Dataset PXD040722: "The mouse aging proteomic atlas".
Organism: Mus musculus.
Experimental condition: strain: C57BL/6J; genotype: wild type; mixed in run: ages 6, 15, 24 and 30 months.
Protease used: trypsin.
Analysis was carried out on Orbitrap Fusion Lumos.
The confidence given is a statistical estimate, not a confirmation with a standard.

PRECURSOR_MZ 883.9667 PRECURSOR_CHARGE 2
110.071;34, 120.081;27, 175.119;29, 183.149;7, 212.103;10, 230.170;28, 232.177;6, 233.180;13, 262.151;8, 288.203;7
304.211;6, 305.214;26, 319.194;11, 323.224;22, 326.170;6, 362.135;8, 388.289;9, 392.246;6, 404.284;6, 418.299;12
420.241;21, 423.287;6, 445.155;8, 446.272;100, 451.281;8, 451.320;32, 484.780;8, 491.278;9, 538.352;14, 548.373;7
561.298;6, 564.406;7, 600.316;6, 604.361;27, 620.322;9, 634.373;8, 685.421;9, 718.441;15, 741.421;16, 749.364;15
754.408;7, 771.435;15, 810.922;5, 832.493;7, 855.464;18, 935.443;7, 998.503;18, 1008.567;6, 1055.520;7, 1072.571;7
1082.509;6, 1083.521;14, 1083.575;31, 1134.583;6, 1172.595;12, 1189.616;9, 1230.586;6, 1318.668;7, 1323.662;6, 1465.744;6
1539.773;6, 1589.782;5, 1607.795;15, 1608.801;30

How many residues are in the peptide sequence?
9 amino acid residues.

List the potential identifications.
[TMTpro]-DAEEWFFSK[TMTpro] [0.99]

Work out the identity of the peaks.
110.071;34 ?, 120.081;27 immonium F, 175.119;29 ?, 183.149;7 ?, 212.103;10 ?, 230.170;28 ?, 232.177;6 ?, 233.180;13 ?, 262.151;8 ?, 288.203;7 ?
304.211;6 ?, 305.214;26 cleaved tag, 319.194;11 ?, 323.224;22 ?, 326.170;6 ?, 362.135;8 ?, 388.289;9 ?, 392.246;6 a1, 404.284;6 ?, 418.299;12 ?
420.241;21 b1, 423.287;6 ?, 445.155;8 ?, 446.272;100 ?, 451.281;8 ?, 451.320;32 y1, 484.780;8 ?, 491.278;9 b2, 538.352;14 y2, 548.373;7 ?
561.298;6 ?, 564.406;7 ?, 600.316;6 ?, 604.361;27 ?, 620.322;9 b3, 634.373;8 ?, 685.421;9 y3, 718.441;15 ?, 741.421;16 ?, 749.364;15 b4
754.408;7 ?, 771.435;15 ?, 810.922;5 ?, 832.493;7 y4, 855.464;18 ?, 935.443;7 b5, 998.503;18 ?, 1008.567;6 ?, 1055.520;7 ?, 1072.571;7 ?
1082.509;6 b6, 1083.521;14 ?, 1083.575;31 ?, 1134.583;6 ?, 1172.595;12 ?, 1189.616;9 ?, 1230.586;6 ?, 1318.668;7 ?, 1323.662;6 ?, 1465.744;6 ?
1539.773;6 ?, 1589.782;5 ?, 1607.795;15 ?, 1608.801;30 ?

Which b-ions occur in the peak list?
b1, b2, b3, b4, b5 and b6.